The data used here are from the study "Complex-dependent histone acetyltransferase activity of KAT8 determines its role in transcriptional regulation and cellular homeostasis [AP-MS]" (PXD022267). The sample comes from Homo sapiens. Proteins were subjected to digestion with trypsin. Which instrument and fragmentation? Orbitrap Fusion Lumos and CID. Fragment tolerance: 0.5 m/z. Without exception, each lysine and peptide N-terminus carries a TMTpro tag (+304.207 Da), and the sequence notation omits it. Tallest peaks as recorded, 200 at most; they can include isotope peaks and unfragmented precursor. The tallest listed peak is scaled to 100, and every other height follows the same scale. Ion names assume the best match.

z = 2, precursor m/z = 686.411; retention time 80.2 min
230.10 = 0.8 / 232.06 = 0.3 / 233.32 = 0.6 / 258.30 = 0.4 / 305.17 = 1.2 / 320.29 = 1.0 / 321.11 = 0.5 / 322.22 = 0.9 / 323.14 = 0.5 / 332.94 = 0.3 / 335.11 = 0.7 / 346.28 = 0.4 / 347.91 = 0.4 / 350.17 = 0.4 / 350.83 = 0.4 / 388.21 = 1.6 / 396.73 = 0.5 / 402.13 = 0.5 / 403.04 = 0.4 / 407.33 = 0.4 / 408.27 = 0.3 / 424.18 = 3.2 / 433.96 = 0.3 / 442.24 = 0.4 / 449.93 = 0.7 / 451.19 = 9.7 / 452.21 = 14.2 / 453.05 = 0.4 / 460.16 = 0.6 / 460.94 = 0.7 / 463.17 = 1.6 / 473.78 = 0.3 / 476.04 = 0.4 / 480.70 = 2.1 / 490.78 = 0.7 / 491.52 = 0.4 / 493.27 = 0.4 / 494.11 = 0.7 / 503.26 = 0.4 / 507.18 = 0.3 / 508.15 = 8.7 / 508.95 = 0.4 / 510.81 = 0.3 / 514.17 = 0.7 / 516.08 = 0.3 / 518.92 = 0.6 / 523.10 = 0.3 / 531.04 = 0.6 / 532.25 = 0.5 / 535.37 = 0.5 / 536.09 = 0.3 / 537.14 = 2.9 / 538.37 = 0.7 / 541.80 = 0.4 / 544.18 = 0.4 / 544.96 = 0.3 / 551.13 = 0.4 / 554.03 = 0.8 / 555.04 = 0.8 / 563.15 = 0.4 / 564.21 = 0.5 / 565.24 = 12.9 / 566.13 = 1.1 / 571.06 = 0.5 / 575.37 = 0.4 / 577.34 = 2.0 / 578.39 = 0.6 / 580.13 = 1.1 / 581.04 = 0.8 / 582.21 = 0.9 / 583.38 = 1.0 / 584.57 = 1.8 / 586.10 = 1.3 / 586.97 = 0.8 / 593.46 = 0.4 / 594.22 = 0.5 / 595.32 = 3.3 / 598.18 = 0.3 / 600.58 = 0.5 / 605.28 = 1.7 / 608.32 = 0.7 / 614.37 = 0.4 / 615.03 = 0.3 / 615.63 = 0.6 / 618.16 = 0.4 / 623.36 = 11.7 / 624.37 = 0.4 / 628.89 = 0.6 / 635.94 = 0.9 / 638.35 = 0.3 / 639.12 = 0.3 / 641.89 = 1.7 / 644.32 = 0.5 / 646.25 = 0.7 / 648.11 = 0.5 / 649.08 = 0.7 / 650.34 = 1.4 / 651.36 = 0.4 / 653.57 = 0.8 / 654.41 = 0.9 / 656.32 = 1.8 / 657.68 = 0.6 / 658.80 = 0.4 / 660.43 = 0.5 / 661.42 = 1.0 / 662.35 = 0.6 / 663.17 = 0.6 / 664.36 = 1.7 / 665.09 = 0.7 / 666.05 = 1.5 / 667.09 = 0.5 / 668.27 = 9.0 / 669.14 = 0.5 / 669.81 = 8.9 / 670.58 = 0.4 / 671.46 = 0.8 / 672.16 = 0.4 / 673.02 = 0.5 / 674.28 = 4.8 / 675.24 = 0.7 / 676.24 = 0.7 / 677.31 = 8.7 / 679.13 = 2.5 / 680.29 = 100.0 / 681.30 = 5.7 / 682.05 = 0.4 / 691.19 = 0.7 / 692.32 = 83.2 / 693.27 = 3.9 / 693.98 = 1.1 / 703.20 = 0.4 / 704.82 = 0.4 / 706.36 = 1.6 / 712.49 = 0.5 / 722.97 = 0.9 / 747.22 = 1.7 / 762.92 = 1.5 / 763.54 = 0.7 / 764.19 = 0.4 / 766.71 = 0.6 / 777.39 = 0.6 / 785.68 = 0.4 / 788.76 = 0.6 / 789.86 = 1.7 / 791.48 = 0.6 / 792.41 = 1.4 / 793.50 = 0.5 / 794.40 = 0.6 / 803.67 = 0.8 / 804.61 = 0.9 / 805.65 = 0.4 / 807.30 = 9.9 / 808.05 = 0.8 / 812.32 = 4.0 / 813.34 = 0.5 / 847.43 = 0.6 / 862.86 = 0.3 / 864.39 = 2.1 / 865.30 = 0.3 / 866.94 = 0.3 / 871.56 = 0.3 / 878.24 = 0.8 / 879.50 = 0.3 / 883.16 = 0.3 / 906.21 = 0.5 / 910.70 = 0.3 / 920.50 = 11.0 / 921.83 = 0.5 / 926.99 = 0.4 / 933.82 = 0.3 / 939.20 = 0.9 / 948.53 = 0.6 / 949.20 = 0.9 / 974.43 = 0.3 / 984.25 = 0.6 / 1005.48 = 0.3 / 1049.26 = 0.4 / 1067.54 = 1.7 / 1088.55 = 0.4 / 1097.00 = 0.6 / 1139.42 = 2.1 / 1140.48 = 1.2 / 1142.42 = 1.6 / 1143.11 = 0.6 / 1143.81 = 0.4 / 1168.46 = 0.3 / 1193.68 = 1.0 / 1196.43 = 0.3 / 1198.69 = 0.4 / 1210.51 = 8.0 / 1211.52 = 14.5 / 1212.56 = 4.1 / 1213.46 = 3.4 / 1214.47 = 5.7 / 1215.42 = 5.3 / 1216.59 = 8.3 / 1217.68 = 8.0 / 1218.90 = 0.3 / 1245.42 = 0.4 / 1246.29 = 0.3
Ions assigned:
ion	m/z
y1 +K	451.19
y2 +G	508.15
y3 +S	595.32
y4 +P	692.32
y5 +D	807.30
y6 +L	920.50
b1 +F	452.21
b2 +L	565.24
b3 +D	680.29
b5 +PS	864.39
y4-H2O	674.28
a1	424.18
a2	537.14
p-H2O 2+	677.31
b1 iso1	453.05
b2 iso1	566.13
y4-H2O iso1	675.24
b3 iso1	681.30
y4 iso1	693.27
b5 iso1	865.30
Assignment: FLDPSGK [99%]
Modifications: only the fixed ones | Bonds covered: 6 of 6 | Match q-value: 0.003 | Taxon: Homo sapiens | Neutral mass: 1370.807 Da